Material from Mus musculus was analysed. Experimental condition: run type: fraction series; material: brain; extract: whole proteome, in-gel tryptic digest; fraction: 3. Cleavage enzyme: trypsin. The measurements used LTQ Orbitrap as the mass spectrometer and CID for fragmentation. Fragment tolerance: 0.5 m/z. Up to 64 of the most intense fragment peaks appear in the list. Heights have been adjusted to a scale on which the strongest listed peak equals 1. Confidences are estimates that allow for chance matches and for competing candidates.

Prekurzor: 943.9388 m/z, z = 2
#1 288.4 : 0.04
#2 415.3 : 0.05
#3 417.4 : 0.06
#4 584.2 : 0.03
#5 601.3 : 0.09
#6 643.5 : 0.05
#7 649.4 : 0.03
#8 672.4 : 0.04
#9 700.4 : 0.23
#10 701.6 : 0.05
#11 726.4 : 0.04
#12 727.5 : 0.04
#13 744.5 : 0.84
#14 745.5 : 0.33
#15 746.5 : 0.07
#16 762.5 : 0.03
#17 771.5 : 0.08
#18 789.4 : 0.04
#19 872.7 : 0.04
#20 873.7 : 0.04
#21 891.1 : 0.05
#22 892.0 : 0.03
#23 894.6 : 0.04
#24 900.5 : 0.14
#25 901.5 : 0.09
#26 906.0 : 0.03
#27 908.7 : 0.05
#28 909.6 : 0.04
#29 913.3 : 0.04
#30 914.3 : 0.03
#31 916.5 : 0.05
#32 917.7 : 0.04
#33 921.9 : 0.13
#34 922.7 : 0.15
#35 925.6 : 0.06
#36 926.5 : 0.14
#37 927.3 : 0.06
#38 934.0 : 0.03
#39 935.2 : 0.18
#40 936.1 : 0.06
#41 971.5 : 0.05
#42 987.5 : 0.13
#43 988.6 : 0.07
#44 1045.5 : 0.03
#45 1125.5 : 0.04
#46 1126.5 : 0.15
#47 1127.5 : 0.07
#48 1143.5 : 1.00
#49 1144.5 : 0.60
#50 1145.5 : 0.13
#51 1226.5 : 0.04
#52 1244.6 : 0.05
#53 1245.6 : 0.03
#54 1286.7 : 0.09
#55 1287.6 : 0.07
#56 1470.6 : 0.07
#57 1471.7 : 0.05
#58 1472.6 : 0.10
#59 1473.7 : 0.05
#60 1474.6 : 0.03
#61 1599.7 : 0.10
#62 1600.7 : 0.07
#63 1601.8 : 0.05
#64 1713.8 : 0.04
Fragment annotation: {"288.4": "y2 +LR", "417.4": "y3 +E", "643.5": "y5 +PE", "744.5": "y6 +T", "916.5": "y8 +GD", "987.5": "y9 +A", "1286.7": "y12 +AVE", "1472.6": "y14 +GE", "415.3": "b3 +REE", "601.3": "b5 +GE", "672.4": "b6 +A", "771.5": "b7 +V", "900.5": "b8 +E", "971.5": "b9 +A", "1143.5": "b11 +GD", "1244.6": "b12 +T", "1470.6": "b14 +PE", "1599.7": "b15 +E", "726.4": "y6-H2O", "1713.8": "y16-NH3", "584.2": "b5-NH3", "1125.5": "b11-H2O", "1126.5": "b11-NH3", "1226.5": "b12-H2O", "935.2": "precursor-H2O(2+)", "745.5": "y6 13C", "901.5": "b8 13C", "917.7": "y8 13C", "988.6": "y9 13C", "1127.5": "b11-NH3 13C", "1144.5": "b11 13C", "1245.6": "b12 13C", "1287.6": "y12 13C", "1471.7": "b14 13C", "1473.7": "y14 13C", "1600.7": "b15 13C"}
Candidates: {"REEGEAVEAGDTPEELR": "confident"}
Elemental formula: C76H123N23O33 | Monoisotopic mass: 1885.8654 Da | Precursor mass error: -1.2 ppm | Share of listed intensity explained: 74% | Backbone bonds with an ion: 10 of 16 | Source protein: Tyrosine-protein phosphatase non-receptor type 23 (Ptpn23, Q6PB44) | Residues: 733-749 | Observed mass: 1885.863 Da